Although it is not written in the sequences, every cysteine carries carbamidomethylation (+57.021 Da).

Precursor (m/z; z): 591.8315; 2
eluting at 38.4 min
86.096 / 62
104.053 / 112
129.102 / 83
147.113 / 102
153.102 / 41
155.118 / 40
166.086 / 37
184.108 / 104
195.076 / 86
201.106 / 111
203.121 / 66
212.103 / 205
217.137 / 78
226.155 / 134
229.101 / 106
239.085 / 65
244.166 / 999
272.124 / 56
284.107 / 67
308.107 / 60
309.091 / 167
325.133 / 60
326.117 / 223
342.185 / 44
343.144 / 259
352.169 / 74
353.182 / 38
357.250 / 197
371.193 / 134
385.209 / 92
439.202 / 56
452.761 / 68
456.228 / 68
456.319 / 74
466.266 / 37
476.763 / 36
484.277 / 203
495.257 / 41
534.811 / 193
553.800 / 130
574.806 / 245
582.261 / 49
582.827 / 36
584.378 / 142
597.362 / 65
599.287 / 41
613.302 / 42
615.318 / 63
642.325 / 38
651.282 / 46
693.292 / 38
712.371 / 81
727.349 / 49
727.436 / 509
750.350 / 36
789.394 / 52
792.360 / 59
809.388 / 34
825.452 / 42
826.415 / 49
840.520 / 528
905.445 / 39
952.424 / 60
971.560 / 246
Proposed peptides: {"NPMIE[Methyl]QVLPK": 0.90}
Mods: methylation on E5 | Elemental formula: C53H91N13O15S | Precursor error: +0.5 ppm | Share of listed intensity explained: 76% | Measured neutral mass: 1181.648 Da | Stretches of unproven order: none
Peak identities:
- 147.113: y1
- 244.166: y2
- 357.250: y3
- 456.319: y4
- 584.378: y5
- 727.436: y6
- 840.520: y7
- 971.560: y8
- 534.811: y9^2
- 212.103: b2
- 343.144: b3
- 456.228: b4
- 599.287: b5
- 727.349: b6
- 826.415: b7
- 129.102: y1-H2O
- 226.155: y2-H2O
- 195.076: b2-NH3
- 325.133: b3-H2O
- 326.117: b3-NH3
- 439.202: b4-NH3
- 582.261: b5-NH3
- 809.388: b7-NH3
- 184.108: a2
- 582.827: precursor-H2O^2
- 201.106: internal PM-CO
- 229.101: internal PM
- 272.124: internal E[Methyl]Q
- 342.185: internal PMI
- 353.182: internal E[Methyl]QV-H2O
- 371.193: internal E[Methyl]QV
- 385.209: internal IE[Methyl]Q
- 484.277: internal IE[Methyl]QV
- 613.302: internal PMIE[Methyl]Q
- 712.371: internal PMIE[Methyl]QV
- 86.096: imm(L/I)
- 104.053: imm(M)

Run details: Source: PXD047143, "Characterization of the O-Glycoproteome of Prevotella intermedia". Species of origin: Prevotella intermedia ATCC 25611 = DSM 20706. The sample: strain: ATCC 25611. Enzymatic digestion was performed using trypsin. Note that the instrument was Orbitrap Fusion Lumos.